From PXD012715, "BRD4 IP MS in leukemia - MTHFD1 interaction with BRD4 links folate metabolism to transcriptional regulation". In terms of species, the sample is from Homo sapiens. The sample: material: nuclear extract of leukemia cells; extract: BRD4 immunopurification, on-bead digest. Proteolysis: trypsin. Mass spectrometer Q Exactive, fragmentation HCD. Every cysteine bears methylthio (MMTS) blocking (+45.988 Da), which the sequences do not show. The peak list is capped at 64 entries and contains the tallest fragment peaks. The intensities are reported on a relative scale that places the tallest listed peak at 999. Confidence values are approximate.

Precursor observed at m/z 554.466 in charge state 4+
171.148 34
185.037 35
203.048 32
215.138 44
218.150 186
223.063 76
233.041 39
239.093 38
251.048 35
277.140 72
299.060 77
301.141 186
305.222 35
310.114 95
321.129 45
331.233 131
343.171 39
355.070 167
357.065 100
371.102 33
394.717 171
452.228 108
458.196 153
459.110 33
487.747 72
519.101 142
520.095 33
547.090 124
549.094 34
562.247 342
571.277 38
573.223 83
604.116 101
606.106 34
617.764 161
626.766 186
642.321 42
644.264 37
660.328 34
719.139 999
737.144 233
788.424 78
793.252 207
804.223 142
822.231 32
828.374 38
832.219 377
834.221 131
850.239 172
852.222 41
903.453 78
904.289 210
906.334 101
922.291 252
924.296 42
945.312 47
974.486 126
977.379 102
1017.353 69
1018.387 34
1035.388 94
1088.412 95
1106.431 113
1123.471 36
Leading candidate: ECCHGDLLECADDRADLAK (0.99)
PTMs: only the fixed ones | Chemical formula: C85H139N25O32S6 | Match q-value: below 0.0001 | Order taken from the database: E1-D6, D13-D16, A18-K19
What each peak is:
719.139,b6-18
832.219,b7-18
562.247,y10^2
737.144,b6
218.150,y2
626.766,y11^2
850.239,b7
394.717,y7^2
617.764,y11-18^2
458.196,int ADDR
331.233,y3
974.486,y9
547.090,b4-18
452.228,y8^2
604.116,b5-18
310.114,int HGD
788.424,y7
903.453,y8
487.747,y9^2
945.312,b8-18
343.171,int DRA
1123.471,y10
251.048,a2
459.110,int CHGD